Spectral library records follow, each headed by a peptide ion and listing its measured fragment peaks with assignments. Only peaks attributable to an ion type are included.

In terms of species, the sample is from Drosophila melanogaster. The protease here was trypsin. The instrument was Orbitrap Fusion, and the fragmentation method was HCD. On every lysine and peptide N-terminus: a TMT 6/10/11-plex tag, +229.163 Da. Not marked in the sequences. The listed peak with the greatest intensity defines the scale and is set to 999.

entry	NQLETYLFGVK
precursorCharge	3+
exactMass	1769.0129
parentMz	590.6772
mz;abundance;Annotation
120.081;377;immonium F
136.075;696;immonium Y
205.097;40;internal FG
230.169;343;tag ion
237.123;52;internal TY-CO
265.118;17;internal TY
318.180;15;internal LFG
344.212;67;b1
376.274;739;y1
444.275;23;a2
472.270;380;b2
475.342;261;y2
532.364;999;y3
557.360;40;a3
585.354;294;b3
661.422;16;y4-H2O
679.432;627;y4
686.401;43;a4
714.396;389;b4
787.449;65;a5
792.516;117;y5
797.433;471;b5-H2O
815.444;615;b5
950.512;156;a6
960.496;119;b6-H2O
978.507;331;b6
1091.592;109;b7
1092.592;118;b7 M+1
How sure: secure